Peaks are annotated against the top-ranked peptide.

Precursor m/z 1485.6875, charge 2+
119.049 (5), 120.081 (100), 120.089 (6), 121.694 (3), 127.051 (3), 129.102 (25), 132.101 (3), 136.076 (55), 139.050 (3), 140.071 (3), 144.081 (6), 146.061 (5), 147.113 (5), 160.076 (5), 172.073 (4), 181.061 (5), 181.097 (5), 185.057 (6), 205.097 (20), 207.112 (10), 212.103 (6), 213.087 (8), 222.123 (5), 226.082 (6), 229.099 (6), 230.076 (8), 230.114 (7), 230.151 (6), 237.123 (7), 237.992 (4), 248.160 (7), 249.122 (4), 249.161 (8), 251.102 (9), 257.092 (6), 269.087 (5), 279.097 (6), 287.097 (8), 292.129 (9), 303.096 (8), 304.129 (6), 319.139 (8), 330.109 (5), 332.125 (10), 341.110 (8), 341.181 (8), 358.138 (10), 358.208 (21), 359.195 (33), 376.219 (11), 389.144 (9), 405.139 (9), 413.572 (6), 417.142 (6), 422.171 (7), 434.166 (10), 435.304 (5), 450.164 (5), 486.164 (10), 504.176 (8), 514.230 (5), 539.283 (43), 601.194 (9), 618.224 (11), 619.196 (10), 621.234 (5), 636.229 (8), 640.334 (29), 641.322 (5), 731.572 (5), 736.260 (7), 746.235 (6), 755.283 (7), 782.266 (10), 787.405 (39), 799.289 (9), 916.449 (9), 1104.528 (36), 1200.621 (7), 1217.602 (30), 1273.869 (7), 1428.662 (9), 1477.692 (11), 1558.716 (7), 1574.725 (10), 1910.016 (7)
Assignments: 147.113 [y1 +K], 248.160 [y2 +T], 376.219 [y3 +Q], 539.283 [y4 +Y], 640.334 [y5 +T], 787.405 [y6 +F], 916.449 [y7 +E], 1104.528 [y9 +ST], 1217.602 [y10 +I], 1574.725 [y13 +QND], 636.229 [b6], 799.289 [b7 +Y], 129.102 [y1-H2O], 230.151 [y2-H2O], 358.208 [y3-H2O], 359.195 [y3-NH3], 1428.662 [y12-H2O], 185.057 [b2-H2O], 332.125 [b3-H2O], 389.144 [b4-H2O], 504.176 [b5-NH3], 618.224 [b6-H2O], 619.196 [b6-NH3], 782.266 [b7-NH3], 172.073 [internal GN], 205.097 [internal FG], 212.103 [internal QT-H2O], 230.076 [internal ND], 230.114 [internal QT], 249.122 [internal FT], 251.102 [internal DY-CO], 279.097 [internal DY], 287.097 [internal GND], 292.129 [internal YQ], 319.139 [internal FGN], 358.138 [internal QND], 434.166 [internal FGND], 450.164 [internal GNDY], 120.081 [immonium F], 136.076 [immonium Y]
Call: DSFGNDYIENLKQNDISTEFTYQTK [near certain, 99%]
Modified residues: none | Calculated monoisotopic mass: 2969.3567 Da | Mass error: +1.3 ppm | Source protein: Ribokinase (RBKS, Q9H477) | Residues: 78-102 | Protein's organism: Homo sapiens | Precursor neutral mass: 2969.360 Da | Residues whose order the peaks leave open: D1-D6, I8-K12, Q13-D15, S17-T18

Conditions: Sample organism: Homo sapiens. The digestion used trypsin. Fragmentation = HCD.